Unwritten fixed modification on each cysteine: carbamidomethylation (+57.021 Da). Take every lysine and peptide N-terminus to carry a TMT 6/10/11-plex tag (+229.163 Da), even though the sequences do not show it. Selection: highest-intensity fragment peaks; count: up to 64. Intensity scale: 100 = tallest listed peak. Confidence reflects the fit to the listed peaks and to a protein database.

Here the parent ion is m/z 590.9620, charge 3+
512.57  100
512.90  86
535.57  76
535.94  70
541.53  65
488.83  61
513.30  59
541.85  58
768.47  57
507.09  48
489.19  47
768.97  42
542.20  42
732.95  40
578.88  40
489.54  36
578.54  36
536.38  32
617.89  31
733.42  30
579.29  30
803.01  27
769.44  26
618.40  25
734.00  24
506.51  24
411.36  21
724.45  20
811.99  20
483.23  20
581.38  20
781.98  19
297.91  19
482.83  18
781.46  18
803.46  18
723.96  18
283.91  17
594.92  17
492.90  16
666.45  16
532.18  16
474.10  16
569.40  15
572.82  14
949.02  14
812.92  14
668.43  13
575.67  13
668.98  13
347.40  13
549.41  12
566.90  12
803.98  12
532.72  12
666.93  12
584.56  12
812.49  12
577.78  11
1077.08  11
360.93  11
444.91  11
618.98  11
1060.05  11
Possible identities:
1. MPHVQYIHTEASE, 99%
Mods: only the fixed ones; Formula: C75[13C]4H120N19[15N]O24S; Precursor mass error: +1.8 ppm; Explained intensity: 15%; Bond coverage: 5 of 12; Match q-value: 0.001; Protein: Metalloproteinase inhibitor 3 (TIMP3, P35625); Observed mass: 1769.864 Da
Explained peaks: [(489.54, "b10^3+"), (513.30, "b11^3+"), (542.20, "b12^3+"), (618.40, "b8^2+"), (668.98, "b9^2+"), (733.42, "b10^2+"), (768.97, "b11^2+"), (812.49, "b12^2+")]

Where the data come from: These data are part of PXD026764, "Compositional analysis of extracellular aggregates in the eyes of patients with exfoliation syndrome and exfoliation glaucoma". Organism(s): Homo sapiens. Lens capsule and aqueous humor from cataract surgery patients with exfoliation syndrome or exfoliation glaucoma were compared with cataract controls using TMT proteomics. The aim was to define the composition of exfoliation material and find biomarkers. Capsules decellularized, lysed in SDS, S-trap trypsin digestion, TMT 11-plex labeling, pH 9 reversed-phase step elution by ACN percentage, then low-pH C18 nanoLC on Orbitrap Fusion with MS3 reporter detection. Experimental condition: material: lens capsule; fraction: 23% acetonitrile elution step. Proteolysis was carried out with trypsin. Acquisition details: instrument Orbitrap Fusion, fragmentation CID. Expect fragment mass errors of up to 0.5 m/z.